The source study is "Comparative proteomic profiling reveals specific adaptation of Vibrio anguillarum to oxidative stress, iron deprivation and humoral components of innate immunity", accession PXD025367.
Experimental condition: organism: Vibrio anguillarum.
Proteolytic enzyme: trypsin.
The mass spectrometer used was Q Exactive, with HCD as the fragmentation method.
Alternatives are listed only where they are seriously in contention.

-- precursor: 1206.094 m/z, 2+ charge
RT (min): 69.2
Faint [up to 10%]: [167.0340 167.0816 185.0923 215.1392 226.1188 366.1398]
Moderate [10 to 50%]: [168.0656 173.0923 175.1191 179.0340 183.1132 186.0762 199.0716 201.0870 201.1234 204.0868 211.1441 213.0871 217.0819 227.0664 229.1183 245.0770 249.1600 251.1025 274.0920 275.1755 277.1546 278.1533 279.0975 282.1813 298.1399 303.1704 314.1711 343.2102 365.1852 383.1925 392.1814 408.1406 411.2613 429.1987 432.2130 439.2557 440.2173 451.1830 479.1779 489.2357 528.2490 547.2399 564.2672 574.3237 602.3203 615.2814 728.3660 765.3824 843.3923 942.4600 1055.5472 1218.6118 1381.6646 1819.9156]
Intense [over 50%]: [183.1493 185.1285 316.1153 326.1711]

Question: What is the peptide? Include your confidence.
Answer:
1. LAEDYPIDLYYLVDLSYSMK | 0.99

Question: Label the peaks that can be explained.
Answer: 278.1533 = y2+, 365.1852 = y3+, 528.2490 = y4+, 615.2814 = y5+, 728.3660 = y6+, 843.3923 = y7+, 942.4600 = y8+, 1055.5472 = y9+, 1218.6118 = y10+, 1381.6646 = y11+, 1819.9156 = y15+, 185.1285 = b2+, 314.1711 = b3+, 429.1987 = b4+, 316.1153 = internal-AED, 326.1711 = internal-PID, 392.1814 = internal-DLY, 408.1406 = internal-EDY, 439.2557 = internal-PIDL, 440.2173 = internal-LYY, 479.1779 = internal-AEDY, 489.2357 = internal-DYPI, 602.3203 = internal-PIDLY, 765.3824 = internal-PIDLYY

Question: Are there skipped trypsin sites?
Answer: There are none.

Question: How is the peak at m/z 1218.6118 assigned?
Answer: Peak at m/z 1218.6118, assigned y10+: the last 10 residues (YLVDLSYSMK), charge 1+.